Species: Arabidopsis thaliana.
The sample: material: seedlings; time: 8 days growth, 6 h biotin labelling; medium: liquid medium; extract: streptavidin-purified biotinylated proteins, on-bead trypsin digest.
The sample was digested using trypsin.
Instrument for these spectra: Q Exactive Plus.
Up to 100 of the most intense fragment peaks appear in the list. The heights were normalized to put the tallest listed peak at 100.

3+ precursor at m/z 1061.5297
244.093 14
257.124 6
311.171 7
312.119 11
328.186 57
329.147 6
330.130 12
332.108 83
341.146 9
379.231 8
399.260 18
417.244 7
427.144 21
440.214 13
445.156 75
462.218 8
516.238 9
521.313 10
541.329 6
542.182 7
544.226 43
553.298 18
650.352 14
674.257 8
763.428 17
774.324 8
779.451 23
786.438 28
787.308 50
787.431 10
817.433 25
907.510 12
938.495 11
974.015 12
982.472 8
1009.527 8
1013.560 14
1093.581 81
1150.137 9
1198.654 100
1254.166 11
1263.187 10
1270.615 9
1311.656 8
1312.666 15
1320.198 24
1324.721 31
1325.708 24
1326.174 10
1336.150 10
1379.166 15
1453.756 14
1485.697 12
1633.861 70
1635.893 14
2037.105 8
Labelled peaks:
  417.244 y3
  779.451 y6
  907.510 y7
  1633.861 y14
  817.433 y14++
  938.495 y16++
  974.015 y17++
  1009.527 y18++
  1093.581 y20++
  1150.137 y21++
  1198.654 y22++
  1263.187 y23++
  1320.198 y24++
  330.130 b3
  445.156 b4
  544.226 b5
  787.308 b7
  1254.166 y23-H2O++
  312.119 b3-H2O
  427.144 b4-H2O
  244.093 int. NE
  311.171 int. PAAA
  329.147 int. DVN
  332.108 int. TDD
  341.146 int. NEP
  379.231 int. PLPA
  440.214 int. VNEP
  553.298 int. PAAAEL
Hits:
#1 [Acetyl]-ATDDVNEPLPAAAELPATEAEKQPHKLER (fairly confident, 90%)
Calculated monoisotopic mass: 3181.5891 Da
Precursor mass error: -6.9 ppm
Matched intensity: 66%
Bonds covered: 14 of 28
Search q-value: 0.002
From protein: Eukaryotic translation initiation factor isoform 4E (EIF(ISO)4E, O04663)
Residues: 2-30
Organism: Arabidopsis thaliana
Measured neutral mass: 3181.567 Da
Stretches of unproven order: A1-D3, P10-A11, E14-L15, P16-K22, P24-K26, L27-R29